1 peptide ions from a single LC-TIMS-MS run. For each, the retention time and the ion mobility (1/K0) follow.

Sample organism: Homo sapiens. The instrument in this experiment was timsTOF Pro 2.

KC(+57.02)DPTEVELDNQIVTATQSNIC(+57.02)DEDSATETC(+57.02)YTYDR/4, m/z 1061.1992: 33.8 min, 1/K0 1.070